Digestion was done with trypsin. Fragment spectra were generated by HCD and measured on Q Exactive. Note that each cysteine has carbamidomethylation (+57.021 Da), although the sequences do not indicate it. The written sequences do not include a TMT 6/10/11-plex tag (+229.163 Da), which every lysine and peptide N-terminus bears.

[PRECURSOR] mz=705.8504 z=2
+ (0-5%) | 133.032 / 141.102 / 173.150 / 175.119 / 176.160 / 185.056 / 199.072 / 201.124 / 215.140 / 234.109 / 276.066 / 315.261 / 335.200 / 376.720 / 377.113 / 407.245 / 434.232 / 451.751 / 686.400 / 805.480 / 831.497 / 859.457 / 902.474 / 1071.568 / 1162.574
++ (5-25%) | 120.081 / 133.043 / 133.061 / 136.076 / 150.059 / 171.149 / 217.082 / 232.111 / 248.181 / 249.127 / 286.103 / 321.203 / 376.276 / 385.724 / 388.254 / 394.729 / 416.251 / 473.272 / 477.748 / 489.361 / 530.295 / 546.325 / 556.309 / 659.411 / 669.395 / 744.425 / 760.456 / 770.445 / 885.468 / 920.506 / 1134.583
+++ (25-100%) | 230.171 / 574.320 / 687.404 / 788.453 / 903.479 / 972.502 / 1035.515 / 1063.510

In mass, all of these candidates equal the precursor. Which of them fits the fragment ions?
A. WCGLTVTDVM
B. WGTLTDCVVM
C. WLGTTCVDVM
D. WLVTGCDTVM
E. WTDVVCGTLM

B (WGTLTDCVVM). Matched b and y ions per candidate: 4 for A, 10 for B, 6 for C, 4 for D and 2 for E.

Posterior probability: 0.99
Annotation:
y1 +M	150.059
y2 +V	249.127
b1 +W	416.251
b2 +G	473.272
b3 +T	574.320
b4 +L	687.404
b5 +T	788.453
b6 +D	903.479
b7 +C	1063.510
b8 +V	1162.574
b3-H2O	556.309
b4-H2O	669.395
b5-H2O	770.445
b6-H2O	885.468
a1	388.254
a3	546.325
a4	659.411
a5	760.456
a7	1035.515
a8	1134.583
int. TD-H2O	199.072
int. TL	215.140
int. TD	217.082
int. DC	276.066
int. TDC	377.113
imm C(cam)	133.043
cleaved tag	230.171